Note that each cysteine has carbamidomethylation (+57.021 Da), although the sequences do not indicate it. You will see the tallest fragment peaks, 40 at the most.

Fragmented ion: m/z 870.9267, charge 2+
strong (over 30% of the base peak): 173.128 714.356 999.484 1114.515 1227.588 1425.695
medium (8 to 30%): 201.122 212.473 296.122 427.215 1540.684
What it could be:
  TVDPTLDEGVYTQFR	75%
  SIDPTLDEGVYTQFR	15%
The fragments do not clearly separate these candidates.
Measured neutral mass: 1739.839 Da
Explained peaks for the leading candidate: 1114.515 y9, 1227.588 y10, 714.356 y5, 999.484 y8, 173.128 a2, 1425.695 y12, 427.215 y7-NH3++, 201.122 b2

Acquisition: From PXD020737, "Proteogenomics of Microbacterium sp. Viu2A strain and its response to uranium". This one is from Microbacterium sp. The sample: strain: Viu2A. Digest: trypsin. The mass spectrometer was Q Exactive HF.